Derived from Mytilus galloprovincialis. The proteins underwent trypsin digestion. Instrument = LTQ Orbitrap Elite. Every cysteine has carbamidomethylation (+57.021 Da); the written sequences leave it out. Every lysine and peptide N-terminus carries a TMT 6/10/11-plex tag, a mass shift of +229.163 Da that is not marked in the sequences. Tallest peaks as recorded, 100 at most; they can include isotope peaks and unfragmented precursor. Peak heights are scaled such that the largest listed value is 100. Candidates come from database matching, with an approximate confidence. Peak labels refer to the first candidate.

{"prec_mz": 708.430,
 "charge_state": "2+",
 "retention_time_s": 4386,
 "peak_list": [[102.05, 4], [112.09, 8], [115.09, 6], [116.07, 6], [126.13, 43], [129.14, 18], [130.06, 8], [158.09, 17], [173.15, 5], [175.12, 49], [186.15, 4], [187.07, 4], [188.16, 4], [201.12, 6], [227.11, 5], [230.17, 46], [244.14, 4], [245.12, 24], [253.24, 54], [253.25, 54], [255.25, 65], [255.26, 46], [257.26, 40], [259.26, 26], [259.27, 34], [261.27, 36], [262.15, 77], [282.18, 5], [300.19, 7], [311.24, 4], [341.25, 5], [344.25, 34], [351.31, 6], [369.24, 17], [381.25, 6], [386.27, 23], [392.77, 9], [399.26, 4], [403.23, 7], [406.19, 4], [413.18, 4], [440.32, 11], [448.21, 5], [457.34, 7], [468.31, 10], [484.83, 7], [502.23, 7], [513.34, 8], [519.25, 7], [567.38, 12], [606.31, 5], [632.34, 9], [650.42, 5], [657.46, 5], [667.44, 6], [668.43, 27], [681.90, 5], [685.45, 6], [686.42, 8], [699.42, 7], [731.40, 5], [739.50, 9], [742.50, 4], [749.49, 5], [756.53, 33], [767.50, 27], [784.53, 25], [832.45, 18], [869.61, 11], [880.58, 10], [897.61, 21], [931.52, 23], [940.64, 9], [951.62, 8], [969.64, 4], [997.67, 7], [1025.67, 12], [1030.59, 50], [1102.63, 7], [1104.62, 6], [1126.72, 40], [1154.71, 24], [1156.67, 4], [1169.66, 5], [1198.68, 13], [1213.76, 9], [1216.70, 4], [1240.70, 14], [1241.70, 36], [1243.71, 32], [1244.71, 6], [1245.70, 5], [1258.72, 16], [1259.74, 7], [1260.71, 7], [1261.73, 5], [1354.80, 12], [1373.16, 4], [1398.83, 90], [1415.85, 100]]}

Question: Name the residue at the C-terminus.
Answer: The residue is arginine (R).

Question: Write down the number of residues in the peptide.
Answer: Its length is 11 residues.

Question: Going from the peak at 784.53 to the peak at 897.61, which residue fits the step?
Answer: They sit 113.08 apart, and that matches leucine or isoleucine (L/I) (residue mass 113.08).

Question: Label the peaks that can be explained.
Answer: y1 +R = 175.12; y2 +S = 262.15; y4 +GE = 448.21; y5 +A = 519.25; y6 +I = 632.34; y7 +V = 731.40; y8 +T = 832.45; y9 +V = 931.52; y10 +V = 1030.59; b1 +R = 386.27; b4 +VVT = 685.45; b5 +V = 784.53; b5++ = 392.77; b6 +I = 897.61; b7++ +A = 484.83; b8 +G = 1025.67; b8++ = 513.34; b9 +E = 1154.71; y1-NH3 = 158.09; y2-H2O = 244.14; y2-NH3 = 245.12; y5-NH3 = 502.23; b2-NH3 = 468.31; b3-NH3 = 567.38; b4-H2O = 667.44; b4-NH3 = 668.43; b5-NH3 = 767.50; b6-NH3 = 880.58; b7-NH3 = 951.62; a2 = 457.34; a4 = 657.46; a5 = 756.53; a6 = 869.61; a8 = 997.67; a9 = 1126.72; p-H2O++ = 699.42; p = 1415.85; int VVT-H2O = 282.18; int VVT = 300.19; int VVTV = 399.26; Imm-E = 102.05; Imm-R-NH3 = 112.09; intact tag = 230.17; reporter = 126.13; reporter = 129.14

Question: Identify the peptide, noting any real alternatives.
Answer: RVVTVIAGESR, 99%

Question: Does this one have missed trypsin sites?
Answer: 1 in total, after R1.

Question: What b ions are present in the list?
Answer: b1, b4, b5, b6, b7, b8 and b9.

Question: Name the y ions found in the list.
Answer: y1, y2, y4, y5, y6, y7, y8, y9 and y10.